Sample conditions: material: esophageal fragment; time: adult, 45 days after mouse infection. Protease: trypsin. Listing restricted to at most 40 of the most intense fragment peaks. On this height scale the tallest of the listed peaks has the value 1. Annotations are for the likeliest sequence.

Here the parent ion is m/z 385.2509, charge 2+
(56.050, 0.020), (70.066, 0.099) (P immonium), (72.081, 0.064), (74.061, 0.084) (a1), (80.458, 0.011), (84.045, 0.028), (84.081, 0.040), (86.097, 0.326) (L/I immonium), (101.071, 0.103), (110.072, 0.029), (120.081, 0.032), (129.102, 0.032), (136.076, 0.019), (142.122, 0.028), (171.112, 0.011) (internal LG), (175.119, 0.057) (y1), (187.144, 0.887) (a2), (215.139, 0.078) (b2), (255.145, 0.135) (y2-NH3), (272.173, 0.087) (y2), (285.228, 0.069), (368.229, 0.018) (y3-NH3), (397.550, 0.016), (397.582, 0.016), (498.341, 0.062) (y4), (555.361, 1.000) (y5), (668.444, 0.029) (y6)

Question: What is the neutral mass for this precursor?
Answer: Applying (m/z − 1.00728) × 2 yields 768.487 Da.

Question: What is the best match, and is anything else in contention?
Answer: {"TLGLIPR": "high"}

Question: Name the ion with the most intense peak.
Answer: The peak at m/z 555.361 comes from y5, that is, the last 5 residues (GLIPR), charge 1+.

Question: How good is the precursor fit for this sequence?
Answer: By calculation the m/z is 385.2502, which means an error of +1.9 ppm.

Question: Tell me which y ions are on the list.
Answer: y1, y2, y4, y5 and y6.